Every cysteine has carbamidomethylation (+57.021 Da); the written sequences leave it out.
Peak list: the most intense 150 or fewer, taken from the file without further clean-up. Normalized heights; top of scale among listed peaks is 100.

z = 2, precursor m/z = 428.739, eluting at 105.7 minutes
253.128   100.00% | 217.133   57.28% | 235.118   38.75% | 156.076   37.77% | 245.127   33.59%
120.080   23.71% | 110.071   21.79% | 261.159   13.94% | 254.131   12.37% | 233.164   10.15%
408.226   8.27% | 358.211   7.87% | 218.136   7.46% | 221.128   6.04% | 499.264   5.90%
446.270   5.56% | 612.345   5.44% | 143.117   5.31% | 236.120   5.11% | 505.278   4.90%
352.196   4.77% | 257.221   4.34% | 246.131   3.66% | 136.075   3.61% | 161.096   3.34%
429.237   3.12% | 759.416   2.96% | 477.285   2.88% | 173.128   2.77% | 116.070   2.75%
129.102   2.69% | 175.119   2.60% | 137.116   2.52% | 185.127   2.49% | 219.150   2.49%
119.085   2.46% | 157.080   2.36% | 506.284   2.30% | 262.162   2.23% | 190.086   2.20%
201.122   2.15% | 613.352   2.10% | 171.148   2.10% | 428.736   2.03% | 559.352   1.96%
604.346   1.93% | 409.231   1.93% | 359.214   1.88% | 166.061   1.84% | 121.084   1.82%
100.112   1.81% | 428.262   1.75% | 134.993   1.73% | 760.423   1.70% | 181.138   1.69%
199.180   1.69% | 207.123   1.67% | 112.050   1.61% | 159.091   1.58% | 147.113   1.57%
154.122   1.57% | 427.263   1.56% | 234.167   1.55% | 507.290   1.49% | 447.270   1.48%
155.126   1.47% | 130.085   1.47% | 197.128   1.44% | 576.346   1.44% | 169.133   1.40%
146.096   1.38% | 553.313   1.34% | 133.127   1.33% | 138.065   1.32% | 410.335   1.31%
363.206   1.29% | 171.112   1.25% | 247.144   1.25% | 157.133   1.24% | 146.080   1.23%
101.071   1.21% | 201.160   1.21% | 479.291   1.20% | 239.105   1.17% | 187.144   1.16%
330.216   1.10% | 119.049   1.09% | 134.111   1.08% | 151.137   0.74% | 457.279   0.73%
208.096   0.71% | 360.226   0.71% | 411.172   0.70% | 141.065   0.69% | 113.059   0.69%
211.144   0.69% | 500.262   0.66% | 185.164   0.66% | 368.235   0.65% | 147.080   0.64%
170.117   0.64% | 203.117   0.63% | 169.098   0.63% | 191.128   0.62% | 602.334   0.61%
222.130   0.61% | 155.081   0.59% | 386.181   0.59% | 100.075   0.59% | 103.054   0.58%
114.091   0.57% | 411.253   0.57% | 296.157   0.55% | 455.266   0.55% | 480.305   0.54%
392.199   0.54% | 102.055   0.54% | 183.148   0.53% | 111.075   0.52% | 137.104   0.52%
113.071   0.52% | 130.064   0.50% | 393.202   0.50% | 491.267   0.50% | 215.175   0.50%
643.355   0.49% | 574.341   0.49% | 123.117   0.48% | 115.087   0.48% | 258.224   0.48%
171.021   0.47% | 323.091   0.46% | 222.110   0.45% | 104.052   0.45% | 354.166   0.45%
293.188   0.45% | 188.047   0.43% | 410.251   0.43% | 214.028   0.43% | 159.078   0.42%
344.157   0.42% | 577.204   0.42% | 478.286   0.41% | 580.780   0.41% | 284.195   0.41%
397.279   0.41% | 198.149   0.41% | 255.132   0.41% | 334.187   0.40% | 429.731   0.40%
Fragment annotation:
110.071  imm H
111.075  imm H 13C
120.080  imm F
121.084  imm F 13C
138.065  y1-H2O
156.076  y1
157.080  y1 13C
169.133  internal-VP-CO
197.128  internal-VP
217.133  a2
218.136  a2 13C
219.150  internal-FV-CO
233.164  internal-FI-CO
234.167  internal-FI-CO 13C
235.118  y2-H2O
236.120  y2-H2O 13C
245.127  b2
246.131  b2 13C
247.144  internal-FV
253.128  y2
254.131  y2 13C
255.132  y2 13C2
261.159  internal-FI
262.162  internal-FI 13C
330.216  a3
334.187  y3-H2O
352.196  y3
358.211  b3
359.214  b3 13C
360.226  internal-IFV
408.226  internal-FIF
409.231  internal-FIF 13C
428.736  p++
457.279  internal-IFVP
477.285  a4
478.286  a4 13C
499.264  y4
505.278  b4
506.284  b4 13C
507.290  internal-FIFV
604.346  b5
612.345  y5
613.352  y5 13C
759.416  y6
760.423  y6 13C
Best candidate: PFIFVPH - almost certain
Molecular formula: C45H61N9O8
Cleavages seen: 6 of 6
Organism: Homo sapiens
Neutral mass: 855.463 Da

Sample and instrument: The sample was taken from Homo sapiens. Experimental condition: material: cultured cells; method: SILAC triplex (light, medium, heavy), Q Exactive HCD DDA; mixed cell types: embryonic stem cells, embryonic stem cell-derived MSC, bone marrow-derived MSC; extract: cytosolic protein fraction; fraction: 10. How were the ions fragmented? By HCD.